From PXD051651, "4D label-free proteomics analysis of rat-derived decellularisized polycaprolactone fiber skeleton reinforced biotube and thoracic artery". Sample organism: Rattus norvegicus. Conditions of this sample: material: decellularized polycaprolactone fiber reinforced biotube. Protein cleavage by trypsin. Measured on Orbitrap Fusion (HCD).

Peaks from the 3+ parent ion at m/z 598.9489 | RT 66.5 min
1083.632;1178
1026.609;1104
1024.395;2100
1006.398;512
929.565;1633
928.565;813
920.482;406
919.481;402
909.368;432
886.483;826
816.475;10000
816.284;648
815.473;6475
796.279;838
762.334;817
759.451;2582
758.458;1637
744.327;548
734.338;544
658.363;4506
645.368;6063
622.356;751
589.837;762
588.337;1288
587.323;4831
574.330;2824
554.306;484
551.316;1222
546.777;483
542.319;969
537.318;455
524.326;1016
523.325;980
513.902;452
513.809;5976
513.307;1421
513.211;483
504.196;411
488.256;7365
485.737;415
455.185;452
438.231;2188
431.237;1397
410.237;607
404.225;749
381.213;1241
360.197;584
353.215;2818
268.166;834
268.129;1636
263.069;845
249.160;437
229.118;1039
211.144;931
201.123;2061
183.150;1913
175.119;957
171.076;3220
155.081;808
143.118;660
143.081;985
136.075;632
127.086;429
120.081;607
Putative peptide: DLTM(+15.99)DGLM(+15.99)DLAVGAQGR 99%
Modifications: oxidation on M4 and oxidation on M8 | Share of listed intensity explained: 27% | Backbone bonds with an ion: 10 of 16 | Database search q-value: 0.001 | Residues whose order the peaks leave open: D1-L2, T3-L7, Q15-G16
Peak labels: y1 = 175.119 | a2 = 201.123 | b2 = 229.118 | y3 = 360.197 | y4 = 431.237 | y5 = 488.256 | y6 = 587.323 | y7 = 658.363 | a7 = 734.338 | b7-H2O = 744.327 | b7 = 762.334 | y9 = 886.483 | b8 = 909.368 | b9 = 1024.395